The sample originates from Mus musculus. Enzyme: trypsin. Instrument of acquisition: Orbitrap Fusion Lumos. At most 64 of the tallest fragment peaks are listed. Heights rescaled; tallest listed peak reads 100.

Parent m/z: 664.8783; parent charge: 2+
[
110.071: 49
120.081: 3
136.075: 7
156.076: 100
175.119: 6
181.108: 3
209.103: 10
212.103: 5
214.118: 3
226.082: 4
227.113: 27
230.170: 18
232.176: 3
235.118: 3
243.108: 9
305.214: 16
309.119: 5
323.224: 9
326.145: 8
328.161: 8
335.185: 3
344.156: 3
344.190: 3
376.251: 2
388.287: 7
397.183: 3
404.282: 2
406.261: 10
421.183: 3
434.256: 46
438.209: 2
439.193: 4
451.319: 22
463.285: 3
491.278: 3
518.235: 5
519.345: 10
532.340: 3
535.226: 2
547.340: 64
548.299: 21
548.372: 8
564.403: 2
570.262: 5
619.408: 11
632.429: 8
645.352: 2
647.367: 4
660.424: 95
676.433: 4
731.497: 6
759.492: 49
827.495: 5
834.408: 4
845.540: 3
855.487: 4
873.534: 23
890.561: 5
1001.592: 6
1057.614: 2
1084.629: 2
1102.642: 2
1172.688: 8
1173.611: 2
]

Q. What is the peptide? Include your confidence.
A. (tmtpro)-EILVNQTAH
ID confidence: confident, 99%

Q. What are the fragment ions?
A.
- 110.071: imm(H)
- 156.076: y1
- 209.103: y2-H2O
- 214.118: int(VN)
- 227.113: y2
- 243.108: int(NQ)
- 305.214: tag ion
- 326.145: int(NQT-H2O)
- 328.161: y3
- 344.156: int(NQT)
- 406.261: a1
- 434.256: b1
- 438.209: y4-H2O
- 439.193: y4-NH3
- 519.345: a2
- 547.340: b2
- 570.262: y5
- 632.429: a3
- 660.424: b3
- 731.497: a4
- 759.492: b4
- 845.540: a5
- 873.534: b5
- 1001.592: b6
- 1084.629: b7-H2O
- 1102.642: b7

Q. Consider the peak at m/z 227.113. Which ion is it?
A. m/z 227.113 is y2: the last 2 residues (AH), charge 1+.

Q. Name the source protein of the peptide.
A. SEC24 homolog D, COPII coat complex component (Sec24d, Q6NXL1), residues 807 to 815.